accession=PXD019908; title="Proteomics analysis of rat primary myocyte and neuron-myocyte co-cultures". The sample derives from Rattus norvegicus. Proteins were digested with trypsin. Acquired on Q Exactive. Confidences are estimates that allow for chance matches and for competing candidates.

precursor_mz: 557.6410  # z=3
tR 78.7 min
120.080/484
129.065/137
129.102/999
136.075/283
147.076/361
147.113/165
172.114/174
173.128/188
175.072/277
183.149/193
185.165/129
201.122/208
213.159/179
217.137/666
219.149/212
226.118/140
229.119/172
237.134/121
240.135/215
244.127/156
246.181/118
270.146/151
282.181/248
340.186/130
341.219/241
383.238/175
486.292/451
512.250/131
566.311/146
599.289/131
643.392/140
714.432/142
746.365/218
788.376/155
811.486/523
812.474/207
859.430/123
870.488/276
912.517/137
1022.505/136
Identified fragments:
- 120.080: imm F
- 129.102: y1-H2O
- 147.076: a2
- 147.113: y1
- 175.072: b2
- 246.181: y2
- 270.146: b3-H2O
- 383.238: y3
- 566.311: int PAFLH
- 643.392: y5
- 714.432: y6
- 811.486: y7
- 912.517: y8
Ranking: {"SSLDLDKTPAFLHVK": "very high, 99%"}
Mass error: -1.6 ppm; Matched intensity: 40%; Order not fixed by the main ion series: L3-K7, F11-L12